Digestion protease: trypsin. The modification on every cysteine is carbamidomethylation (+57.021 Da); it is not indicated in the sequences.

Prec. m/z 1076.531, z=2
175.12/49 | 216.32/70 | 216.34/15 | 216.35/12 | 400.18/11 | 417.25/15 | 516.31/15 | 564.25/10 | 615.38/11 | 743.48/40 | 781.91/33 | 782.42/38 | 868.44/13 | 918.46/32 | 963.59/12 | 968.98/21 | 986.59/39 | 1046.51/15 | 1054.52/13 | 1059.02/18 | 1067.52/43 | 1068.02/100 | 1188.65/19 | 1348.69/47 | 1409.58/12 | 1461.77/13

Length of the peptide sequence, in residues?
Number of residues: 19.

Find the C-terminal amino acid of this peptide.
Arginine (R).

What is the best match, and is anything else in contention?
- NTTTGDTLCSDKDKVVLER - high

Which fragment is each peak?
y1	175.12
b4-H2O	400.18
y3	417.25
y4	516.31
y5	615.38
y6	743.48
y13 2+	781.91
y13 2+ isotope	782.42
y16 2+	918.46
y17 2+	968.98
y8	986.59
precursor-H2O 2+	1067.52
precursor-NH3 2+	1068.02
y10	1188.65
y11	1348.69
b13	1409.58
y12	1461.77

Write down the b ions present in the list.
b13.

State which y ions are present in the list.
y1, y3, y4, y5, y6, y8, y10, y11, y12, y13, y16 and y17.

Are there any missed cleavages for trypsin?
Total missed: 2 (after K12 and K14).

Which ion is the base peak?
m/z 1068.02: precursor-NH3 2+, the whole peptide after loss of ammonia.